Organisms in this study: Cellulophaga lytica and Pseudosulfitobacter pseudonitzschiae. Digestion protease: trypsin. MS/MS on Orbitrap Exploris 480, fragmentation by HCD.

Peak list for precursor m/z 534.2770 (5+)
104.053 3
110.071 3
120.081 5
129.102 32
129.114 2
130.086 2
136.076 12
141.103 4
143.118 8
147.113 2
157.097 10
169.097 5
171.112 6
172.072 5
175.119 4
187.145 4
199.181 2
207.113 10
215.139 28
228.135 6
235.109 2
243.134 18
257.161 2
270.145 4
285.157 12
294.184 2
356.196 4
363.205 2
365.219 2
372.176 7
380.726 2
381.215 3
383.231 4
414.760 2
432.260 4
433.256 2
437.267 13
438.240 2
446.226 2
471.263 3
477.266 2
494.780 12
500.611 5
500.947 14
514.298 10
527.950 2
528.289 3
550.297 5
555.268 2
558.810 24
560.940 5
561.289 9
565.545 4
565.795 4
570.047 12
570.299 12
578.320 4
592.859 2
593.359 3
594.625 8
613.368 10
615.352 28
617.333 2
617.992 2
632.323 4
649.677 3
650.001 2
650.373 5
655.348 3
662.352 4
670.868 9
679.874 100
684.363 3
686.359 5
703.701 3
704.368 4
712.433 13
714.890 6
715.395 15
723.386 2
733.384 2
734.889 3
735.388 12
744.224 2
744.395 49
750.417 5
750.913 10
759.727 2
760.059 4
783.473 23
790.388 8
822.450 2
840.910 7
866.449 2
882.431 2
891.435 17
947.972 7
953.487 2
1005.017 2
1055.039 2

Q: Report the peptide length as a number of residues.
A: Peptide length = 25 residues.

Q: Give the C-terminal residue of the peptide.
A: Lysine, symbol K.

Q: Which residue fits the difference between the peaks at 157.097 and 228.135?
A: The observed gap, 71.038, agrees with the residue mass of alanine (A), 71.037.

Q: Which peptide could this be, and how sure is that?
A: {"GVAYPATLITTGDHDDRVVPAHSFK": "high, 99%"}

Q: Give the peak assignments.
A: 110.07 = H immonium, 120.08 = F immonium, 129.10 = a2, 129.11 = R immonium, 130.09 = y1-NH3, 136.08 = Y immonium, 147.11 = y1, 157.10 = b2, 228.14 = b3, 270.15 = internal PAT, 294.18 = y2, 363.21 = y3-H2O, 381.22 = y3, 383.23 = internal PATL, 560.94 = y15 3+, 578.32 = y10 2+, 594.63 = y16 3+, 632.32 = y17 3+, 686.36 = y6, 703.70 = y19 3+, 704.37 = y12 2+, 759.73 = y21 3+, 760.06 = y21 3+ 13C, 790.39 = y14 2+, 840.91 = y15 2+, 882.43 = y16-H2O 2+, 891.44 = y16 2+, 947.97 = y17 2+, 1055.04 = y19 2+
Probable second peptide in the scan: NGLAVVPIER (2+, m/z 534.32): 172.07 = b2, 175.12 = y1, 285.16 = b3, 356.20 = b4, 514.30 = y4, 613.37 = y5, 712.43 = y6, 783.47 = y7